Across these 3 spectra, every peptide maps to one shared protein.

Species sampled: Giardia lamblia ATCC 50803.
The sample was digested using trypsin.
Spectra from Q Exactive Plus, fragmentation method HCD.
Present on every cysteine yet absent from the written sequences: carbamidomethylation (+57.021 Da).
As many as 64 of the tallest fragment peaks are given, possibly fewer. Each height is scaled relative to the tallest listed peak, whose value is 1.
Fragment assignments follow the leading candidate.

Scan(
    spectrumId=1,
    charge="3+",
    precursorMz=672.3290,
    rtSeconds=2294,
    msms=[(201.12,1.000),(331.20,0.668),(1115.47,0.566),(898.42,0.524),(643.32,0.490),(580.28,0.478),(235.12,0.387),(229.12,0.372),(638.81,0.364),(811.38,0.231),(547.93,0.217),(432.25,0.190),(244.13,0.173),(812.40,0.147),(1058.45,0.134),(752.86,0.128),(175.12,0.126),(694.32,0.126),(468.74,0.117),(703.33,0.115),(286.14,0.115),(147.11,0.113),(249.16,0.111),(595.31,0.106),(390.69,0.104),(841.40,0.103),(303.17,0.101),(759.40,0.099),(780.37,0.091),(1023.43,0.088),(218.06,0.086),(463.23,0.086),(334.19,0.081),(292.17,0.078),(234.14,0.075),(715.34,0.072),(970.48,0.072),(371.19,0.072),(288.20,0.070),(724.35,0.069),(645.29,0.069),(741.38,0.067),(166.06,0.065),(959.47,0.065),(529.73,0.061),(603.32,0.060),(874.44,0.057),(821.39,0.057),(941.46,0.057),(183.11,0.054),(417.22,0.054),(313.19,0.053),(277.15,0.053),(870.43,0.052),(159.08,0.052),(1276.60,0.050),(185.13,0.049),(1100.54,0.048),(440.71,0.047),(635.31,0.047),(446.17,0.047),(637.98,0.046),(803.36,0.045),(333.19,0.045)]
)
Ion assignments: 175.12 (y1 +R); 417.22 (y4 +GAN); 643.32 (y6 +PE); 780.37 (y7 +H); 390.69 (y7²⁺); 468.74 (y9²⁺ +GV); 1276.60 (y13); 638.81 (y13²⁺); 703.33 (y14²⁺ +E); 752.86 (y15²⁺ +V); 821.39 (y16²⁺ +H); 547.93 (y16³⁺); 580.28 (y17³⁺ +P); 277.15 (b2 +LY); 694.32 (y14-H2O²⁺); 249.16 (a2); 334.19 (int PHV); 463.23 (int PHVE)
First choice: LYPHVEPAGDGVHPEGANR [firm]

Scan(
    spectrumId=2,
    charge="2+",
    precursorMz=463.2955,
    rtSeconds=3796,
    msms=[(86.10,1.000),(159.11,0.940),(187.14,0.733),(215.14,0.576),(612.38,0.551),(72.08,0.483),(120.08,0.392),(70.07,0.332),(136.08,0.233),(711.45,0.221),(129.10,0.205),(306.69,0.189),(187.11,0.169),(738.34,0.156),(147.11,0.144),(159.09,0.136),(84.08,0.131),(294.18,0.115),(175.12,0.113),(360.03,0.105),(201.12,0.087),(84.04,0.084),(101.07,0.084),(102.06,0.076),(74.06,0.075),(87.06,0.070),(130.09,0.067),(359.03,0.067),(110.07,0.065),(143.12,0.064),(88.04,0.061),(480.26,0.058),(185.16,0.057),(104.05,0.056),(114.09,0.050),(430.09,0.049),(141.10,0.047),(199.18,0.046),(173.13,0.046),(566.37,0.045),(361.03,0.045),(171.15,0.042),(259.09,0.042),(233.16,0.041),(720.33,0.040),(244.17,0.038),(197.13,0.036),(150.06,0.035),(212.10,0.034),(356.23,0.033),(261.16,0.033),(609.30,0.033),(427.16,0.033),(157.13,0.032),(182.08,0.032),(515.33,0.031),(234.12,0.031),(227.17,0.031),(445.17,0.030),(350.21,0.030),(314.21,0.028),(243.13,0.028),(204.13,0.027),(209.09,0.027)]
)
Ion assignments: 175.12 (y1 +R); 515.33 (y4 +NIL); 612.38 (y5 +P); 306.69 (y5²⁺); 711.45 (y6 +V); 356.23 (y6²⁺); 215.14 (b2 +TI); 314.21 (b3 +V); 197.13 (b2-H2O); 74.06 (a1); 187.14 (a2); 199.18 (int IL-CO); 212.10 (int PN); 227.17 (int IL); 70.07 (imm P); 72.08 (imm V); 86.10 (imm L/I); 87.06 (imm N)
First choice: TIVPNILR [good]

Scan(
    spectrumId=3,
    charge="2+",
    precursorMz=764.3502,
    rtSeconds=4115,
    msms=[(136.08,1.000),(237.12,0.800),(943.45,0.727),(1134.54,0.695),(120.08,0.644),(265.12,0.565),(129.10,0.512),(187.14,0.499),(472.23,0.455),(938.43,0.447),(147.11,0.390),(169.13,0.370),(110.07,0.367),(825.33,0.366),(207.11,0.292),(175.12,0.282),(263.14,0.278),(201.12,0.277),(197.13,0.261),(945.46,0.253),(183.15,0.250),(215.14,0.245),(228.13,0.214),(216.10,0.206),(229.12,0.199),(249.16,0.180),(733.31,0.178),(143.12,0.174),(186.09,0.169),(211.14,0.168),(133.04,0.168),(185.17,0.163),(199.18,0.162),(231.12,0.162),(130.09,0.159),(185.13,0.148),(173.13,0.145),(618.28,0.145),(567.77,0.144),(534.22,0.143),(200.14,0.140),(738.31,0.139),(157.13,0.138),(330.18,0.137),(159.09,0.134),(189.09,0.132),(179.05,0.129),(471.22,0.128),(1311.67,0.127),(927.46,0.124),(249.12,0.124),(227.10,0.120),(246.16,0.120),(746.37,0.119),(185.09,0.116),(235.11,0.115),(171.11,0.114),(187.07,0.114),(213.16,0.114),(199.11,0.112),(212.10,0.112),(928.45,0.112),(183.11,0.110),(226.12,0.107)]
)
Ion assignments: 175.12 (y1 +R); 246.16 (y2 +A); 738.31 (y6); 825.33 (y7 +S); 938.43 (y8 +L); 1134.54 (y10 +PV); 567.77 (y10²⁺); 265.12 (b2 +TY); 237.12 (a2); 120.08 (imm F); 136.08 (imm Y)
First choice: TYEPVLSDDDFAR [firm]

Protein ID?
Radial spokehead-like protein (GL50803_0016720, A8BE66, Giardia intestinalis).

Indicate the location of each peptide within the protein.
TYEPVLSDDDFAR (66-78), TIVPNILR (101-108), LYPHVEPAGDGVHPEGANR (258-276).

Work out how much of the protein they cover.
A total of 40 of 840 residues (5%).